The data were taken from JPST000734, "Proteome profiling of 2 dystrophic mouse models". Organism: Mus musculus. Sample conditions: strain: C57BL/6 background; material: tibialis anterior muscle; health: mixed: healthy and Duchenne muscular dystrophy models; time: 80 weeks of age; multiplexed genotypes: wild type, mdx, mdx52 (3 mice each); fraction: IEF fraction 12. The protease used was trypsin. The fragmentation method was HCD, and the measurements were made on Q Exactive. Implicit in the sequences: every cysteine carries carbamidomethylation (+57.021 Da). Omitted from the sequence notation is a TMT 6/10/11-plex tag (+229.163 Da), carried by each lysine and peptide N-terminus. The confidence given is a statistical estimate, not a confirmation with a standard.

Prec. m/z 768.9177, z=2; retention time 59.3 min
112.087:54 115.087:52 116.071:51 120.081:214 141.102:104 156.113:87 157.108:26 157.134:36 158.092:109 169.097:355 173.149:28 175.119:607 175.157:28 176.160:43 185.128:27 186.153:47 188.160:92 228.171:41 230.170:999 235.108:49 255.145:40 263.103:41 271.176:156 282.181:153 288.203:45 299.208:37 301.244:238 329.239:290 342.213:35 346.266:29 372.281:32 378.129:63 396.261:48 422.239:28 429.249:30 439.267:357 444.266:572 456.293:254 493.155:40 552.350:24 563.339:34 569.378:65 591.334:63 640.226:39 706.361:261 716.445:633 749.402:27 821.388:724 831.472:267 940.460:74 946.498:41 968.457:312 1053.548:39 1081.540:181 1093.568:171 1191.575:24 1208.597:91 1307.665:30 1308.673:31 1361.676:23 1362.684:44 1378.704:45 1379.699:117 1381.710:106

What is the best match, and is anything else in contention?
VDFDDFLPAIR (99%)

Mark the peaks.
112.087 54 immonium R-NH3
115.087 52 none
116.071 51 none
120.081 214 immonium F
141.102 104 int PA-CO
156.113 87 none
157.108 26 y1-H2O
157.134 36 int AI-CO
158.092 109 y1-NH3
169.097 355 int PA
173.149 28 none
175.119 607 y1
175.157 28 none
176.160 43 none
185.128 27 int AI
186.153 47 none
188.160 92 none
228.171 41 none
230.170 999 cleaved tag
235.108 49 int DF-CO
255.145 40 none
263.103 41 int DF
271.176 156 y2-NH3
282.181 153 int LPA
288.203 45 y2
299.208 37 none
301.244 238 a1
329.239 290 b1
342.213 35 y3-NH3
346.266 29 none
372.281 32 none
378.129 63 int DFD
396.261 48 none
422.239 28 none
429.249 30 int FLPA
439.267 357 y4-NH3
444.266 572 b2
456.293 254 y4
493.155 40 int DFDD
552.350 24 y5-NH3
563.339 34 a3
569.378 65 y5
591.334 63 b3
640.226 39 none
706.361 261 b4
716.445 633 y6
749.402 27 none
821.388 724 b5
831.472 267 y7
940.460 74 a6
946.498 41 y8
968.457 312 b6
1053.548 39 a7
1081.540 181 b7
1093.568 171 y9
1191.575 24 y10-NH3
1208.597 91 y10
1307.665 30 none
1308.673 31 none
1361.676 23 none
1362.684 44 none
1378.704 45 none
1379.699 117 none
1381.710 106 none

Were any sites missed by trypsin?
No site was missed.

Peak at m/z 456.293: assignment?
Ion y4 is the peak at m/z 456.293: the last 4 residues (PAIR), charge 1+.

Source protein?
Myosin XVIIIb (Myo18b, E9PV66), residues 2478 to 2488.

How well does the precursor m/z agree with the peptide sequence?
Compared with the calculated m/z (768.9166), the error amounts to +1.4 ppm.